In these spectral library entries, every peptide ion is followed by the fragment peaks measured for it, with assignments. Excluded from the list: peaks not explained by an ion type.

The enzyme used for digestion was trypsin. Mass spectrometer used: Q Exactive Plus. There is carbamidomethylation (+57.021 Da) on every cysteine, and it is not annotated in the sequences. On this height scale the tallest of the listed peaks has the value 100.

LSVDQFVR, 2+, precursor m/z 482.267
mz:850.4392 int:52 = y7
mz:763.4079 int:50 = y6
mz:664.3395 int:52 = y5
mz:549.3140 int:39 = y4
mz:531.3004 int:2 = y4-H2O
mz:421.2555 int:10 = y3
mz:404.2259 int:2 = y3-NH3
mz:274.1860 int:4 = y2
mz:257.1592 int:2 = y2-NH3
mz:244.0917 int:3 = int. DQ
mz:201.1234 int:18 = b2
mz:187.1071 int:2 = int. SV
mz:183.1130 int:3 = b2-H2O
mz:175.1185 int:18 = y1
mz:173.1285 int:30 = a2
mz:159.1124 int:10 = int. SV-CO
mz:86.0969 int:100 = immonium L/I
mz:72.0814 int:41 = immonium V
ID confidence: 99%